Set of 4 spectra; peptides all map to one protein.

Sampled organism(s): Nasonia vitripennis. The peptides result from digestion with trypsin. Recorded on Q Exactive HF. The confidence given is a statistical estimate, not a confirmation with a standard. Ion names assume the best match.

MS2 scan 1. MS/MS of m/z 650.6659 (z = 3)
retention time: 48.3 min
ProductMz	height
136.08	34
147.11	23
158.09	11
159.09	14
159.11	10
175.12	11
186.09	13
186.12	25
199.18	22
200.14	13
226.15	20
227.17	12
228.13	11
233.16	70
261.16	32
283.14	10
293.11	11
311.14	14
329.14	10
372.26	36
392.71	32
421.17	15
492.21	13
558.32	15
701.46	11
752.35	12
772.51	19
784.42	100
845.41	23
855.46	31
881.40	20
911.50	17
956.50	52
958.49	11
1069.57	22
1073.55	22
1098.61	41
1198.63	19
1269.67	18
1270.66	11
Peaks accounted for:
- 147.11: y(1) +K
- 372.26: y(3) +PK
- 558.32: y(5) +GE
- 784.42: y(7) +PE
- 392.71: y(7)^2
- 855.46: y(8) +A
- 956.50: y(9) +T
- 1069.57: y(10) +I
- 1198.63: y(11) +E
- 1269.67: y(12) +A
- 845.41: y(15)^2 +YEQ
- 261.16: b(2) +IF
- 752.35: b(6)
- 881.40: b(7) +E
- 233.16: a(2)
- 226.15: int PK
- 283.14: int FY-CO
- 293.11: int YE
- 311.14: int FY
- 329.14: int EQA
- 421.17: int YEQ
- 492.21: int YEQA
- 136.08: immonium Y
Peptide: IFYEQAEITAPEGEPKK, probability 99%

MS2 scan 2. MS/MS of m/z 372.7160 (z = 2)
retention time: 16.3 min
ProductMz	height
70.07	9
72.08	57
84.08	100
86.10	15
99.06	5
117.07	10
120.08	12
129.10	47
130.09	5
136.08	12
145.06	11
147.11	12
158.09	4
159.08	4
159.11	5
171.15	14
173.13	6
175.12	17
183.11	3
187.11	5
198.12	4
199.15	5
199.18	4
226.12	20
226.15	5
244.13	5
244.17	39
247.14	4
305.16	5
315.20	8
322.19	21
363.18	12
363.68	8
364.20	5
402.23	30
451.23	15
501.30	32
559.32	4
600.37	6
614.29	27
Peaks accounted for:
- 147.11: y(1) +K
- 244.17: y(2) +P
- 315.20: y(3) +A
- 402.23: y(4) +S
- 501.30: y(5) +V
- 600.37: y(6) +V
- 145.06: b(2) +GS
- 244.13: b(3) +V
- 129.10: y(1)-H2O
- 130.09: y(1)-NH3
- 226.15: y(2)-H2O
- 226.12: b(3)-H2O
- 117.07: a(2)
- 364.20: parent-NH3^2
- 159.08: int SA
- 159.11: int SV-CO
- 171.15: int VV-CO
- 187.11: int SV
- 199.15: int VV
- 70.07: immonium P
- 72.08: immonium V
- 84.08: immonium K-NH3
Peptide: GSVVSAPK, probability 99%

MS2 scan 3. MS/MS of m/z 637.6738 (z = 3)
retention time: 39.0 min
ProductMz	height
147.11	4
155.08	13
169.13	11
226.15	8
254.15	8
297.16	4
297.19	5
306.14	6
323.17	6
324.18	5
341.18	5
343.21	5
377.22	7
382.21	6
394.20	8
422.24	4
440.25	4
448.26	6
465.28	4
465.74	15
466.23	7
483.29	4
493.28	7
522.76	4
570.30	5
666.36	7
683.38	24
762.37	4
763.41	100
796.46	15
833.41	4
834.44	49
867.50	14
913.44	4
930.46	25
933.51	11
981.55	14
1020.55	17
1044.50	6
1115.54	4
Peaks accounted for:
- 147.11: y(1) +K
- 324.18: y(5)^2
- 762.37: y(6) +D
- 833.41: y(7) +A
- 930.46: y(8) +P
- 465.74: y(8)^2
- 1044.50: y(9) +N
- 522.76: y(9)^2
- 1115.54: y(10) +A
- 570.30: b(5)
- 683.38: b(6) +L
- 796.46: b(7) +L
- 867.50: b(8) +A
- 981.55: b(9) +N
- 913.44: y(8)-NH3
- 666.36: b(6)-NH3
Peptide: NIRDALLANPADRENTK, probability 99%
Probably co-isolated: GPVSVAPPPEAPR [z=2] - b(2) 155.08, b(3) 254.15, b(4) 341.18, y(3) 343.21, b(5) 440.25, y(7) 763.41, y(8) 834.44, y(9) 933.51, y(10) 1020.55

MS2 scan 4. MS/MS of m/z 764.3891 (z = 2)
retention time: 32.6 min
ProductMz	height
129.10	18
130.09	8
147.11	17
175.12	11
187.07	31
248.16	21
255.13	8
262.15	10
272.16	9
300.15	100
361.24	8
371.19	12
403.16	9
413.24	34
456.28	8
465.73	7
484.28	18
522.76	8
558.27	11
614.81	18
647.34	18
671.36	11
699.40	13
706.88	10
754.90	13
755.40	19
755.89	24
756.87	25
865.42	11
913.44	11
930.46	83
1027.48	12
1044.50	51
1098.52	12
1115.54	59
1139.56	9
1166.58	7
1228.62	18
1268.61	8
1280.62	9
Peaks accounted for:
- 147.11: y(1) +K
- 248.16: y(2) +T
- 647.34: y(5) +REN
- 930.46: y(8) +PAD
- 465.73: y(8)^2
- 1044.50: y(9) +N
- 522.76: y(9)^2
- 1115.54: y(10) +A
- 558.27: y(10)^2
- 1228.62: y(11) +L
- 614.81: y(11)^2
- 671.36: y(12)^2 +L
- 706.88: y(13)^2 +A
- 187.07: b(2) +DA
- 300.15: b(3) +L
- 413.24: b(4) +L
- 484.28: b(5) +A
- 1166.58: b(11)
- 1280.62: b(12) +N
- 129.10: y(1)-H2O
- 130.09: y(1)-NH3
- 913.44: y(8)-NH3
- 1027.48: y(9)-NH3
- 1098.52: y(10)-NH3
- 272.16: a(3)
- 456.28: a(5)
Peptide: DALLANPADRENTK, probability 99%

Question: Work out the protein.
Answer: ATP synthase subunit gamma (100115633, A0A7M6UG97).

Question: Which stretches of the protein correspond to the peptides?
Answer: IFYEQAEITAPEGEPKK (73-89), NIRDALLANPADRENTK (111-127), DALLANPADRENTK (114-127), GSVVSAPK (205-212).

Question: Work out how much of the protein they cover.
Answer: Covered residues: 42/296 (14%).